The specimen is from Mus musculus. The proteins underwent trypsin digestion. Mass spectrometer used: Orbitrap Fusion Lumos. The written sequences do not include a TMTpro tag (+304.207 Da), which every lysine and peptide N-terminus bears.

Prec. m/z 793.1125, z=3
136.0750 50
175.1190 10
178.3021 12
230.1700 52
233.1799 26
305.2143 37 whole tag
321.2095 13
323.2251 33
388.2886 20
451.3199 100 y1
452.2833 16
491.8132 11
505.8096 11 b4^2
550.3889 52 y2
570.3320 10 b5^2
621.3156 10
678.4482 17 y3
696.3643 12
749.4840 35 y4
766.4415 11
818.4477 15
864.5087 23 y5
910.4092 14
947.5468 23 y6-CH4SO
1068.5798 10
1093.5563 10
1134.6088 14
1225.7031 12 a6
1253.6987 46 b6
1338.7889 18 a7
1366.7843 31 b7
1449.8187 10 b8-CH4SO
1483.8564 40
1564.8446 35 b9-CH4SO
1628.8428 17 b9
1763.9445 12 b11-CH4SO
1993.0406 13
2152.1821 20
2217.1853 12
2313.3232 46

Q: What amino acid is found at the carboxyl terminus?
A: K, lysine.

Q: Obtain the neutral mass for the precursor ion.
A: 2376.316 Da = 3 × (m/z − 1.00728).

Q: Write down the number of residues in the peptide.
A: Residue count: 13.

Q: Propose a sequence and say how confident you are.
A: SKGEENLM(ox)DAQVK [near certain]